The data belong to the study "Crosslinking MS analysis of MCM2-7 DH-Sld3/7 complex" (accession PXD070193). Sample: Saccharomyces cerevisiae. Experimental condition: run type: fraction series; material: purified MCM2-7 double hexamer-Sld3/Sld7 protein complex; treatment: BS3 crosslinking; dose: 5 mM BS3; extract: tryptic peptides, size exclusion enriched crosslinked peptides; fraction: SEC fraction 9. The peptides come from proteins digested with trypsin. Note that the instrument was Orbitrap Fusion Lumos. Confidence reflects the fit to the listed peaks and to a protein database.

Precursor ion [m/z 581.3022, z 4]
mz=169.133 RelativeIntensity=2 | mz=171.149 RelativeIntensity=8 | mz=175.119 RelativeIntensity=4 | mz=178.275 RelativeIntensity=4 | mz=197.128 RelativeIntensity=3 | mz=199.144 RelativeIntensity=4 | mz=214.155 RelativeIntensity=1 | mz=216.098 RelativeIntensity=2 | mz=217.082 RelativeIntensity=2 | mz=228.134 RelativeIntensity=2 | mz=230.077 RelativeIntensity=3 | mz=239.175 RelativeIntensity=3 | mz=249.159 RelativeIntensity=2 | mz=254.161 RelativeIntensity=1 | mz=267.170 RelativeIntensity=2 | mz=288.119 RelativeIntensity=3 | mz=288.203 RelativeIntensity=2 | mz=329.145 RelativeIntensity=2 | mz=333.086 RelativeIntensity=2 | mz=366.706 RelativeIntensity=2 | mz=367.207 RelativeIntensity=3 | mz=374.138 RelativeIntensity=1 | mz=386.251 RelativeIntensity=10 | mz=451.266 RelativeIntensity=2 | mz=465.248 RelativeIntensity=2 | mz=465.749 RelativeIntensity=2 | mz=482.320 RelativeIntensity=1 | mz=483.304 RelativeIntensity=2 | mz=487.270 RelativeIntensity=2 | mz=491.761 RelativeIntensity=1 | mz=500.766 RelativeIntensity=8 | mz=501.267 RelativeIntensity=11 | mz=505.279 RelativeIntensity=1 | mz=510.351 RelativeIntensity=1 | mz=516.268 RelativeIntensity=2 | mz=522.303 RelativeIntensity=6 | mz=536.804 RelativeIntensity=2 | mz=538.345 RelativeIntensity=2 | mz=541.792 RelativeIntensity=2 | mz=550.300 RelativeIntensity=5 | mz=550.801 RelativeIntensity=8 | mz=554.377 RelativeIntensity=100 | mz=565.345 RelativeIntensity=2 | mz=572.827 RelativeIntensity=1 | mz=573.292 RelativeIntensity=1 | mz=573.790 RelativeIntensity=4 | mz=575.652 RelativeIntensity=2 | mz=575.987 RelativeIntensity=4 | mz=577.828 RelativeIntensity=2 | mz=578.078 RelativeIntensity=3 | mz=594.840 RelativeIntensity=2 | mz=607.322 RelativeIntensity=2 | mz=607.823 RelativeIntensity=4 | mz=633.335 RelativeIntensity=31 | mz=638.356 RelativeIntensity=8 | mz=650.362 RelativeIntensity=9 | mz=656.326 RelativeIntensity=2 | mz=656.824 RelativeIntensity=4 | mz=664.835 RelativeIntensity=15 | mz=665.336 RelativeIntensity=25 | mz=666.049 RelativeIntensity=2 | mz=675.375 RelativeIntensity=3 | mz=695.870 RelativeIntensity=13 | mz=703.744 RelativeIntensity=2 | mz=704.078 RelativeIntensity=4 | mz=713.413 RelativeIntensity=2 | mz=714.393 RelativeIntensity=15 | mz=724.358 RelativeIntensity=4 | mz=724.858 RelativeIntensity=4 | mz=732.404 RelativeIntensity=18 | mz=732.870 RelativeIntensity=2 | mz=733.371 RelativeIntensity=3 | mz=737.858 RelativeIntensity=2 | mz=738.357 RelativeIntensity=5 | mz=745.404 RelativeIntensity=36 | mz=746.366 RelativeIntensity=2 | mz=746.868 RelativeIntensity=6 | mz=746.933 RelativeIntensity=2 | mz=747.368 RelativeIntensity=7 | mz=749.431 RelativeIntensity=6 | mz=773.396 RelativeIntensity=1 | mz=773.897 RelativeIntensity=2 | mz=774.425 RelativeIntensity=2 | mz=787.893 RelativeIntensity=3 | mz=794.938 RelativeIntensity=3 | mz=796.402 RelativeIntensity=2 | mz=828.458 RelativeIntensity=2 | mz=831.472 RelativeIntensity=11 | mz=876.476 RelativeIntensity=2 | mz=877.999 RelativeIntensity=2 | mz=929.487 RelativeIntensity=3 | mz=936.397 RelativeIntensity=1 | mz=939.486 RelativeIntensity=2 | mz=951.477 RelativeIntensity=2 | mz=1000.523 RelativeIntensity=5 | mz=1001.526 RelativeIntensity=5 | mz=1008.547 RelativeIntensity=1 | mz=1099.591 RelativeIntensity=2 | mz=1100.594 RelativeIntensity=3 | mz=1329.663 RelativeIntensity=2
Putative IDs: unknown
Measured neutral mass: 2321.180 Da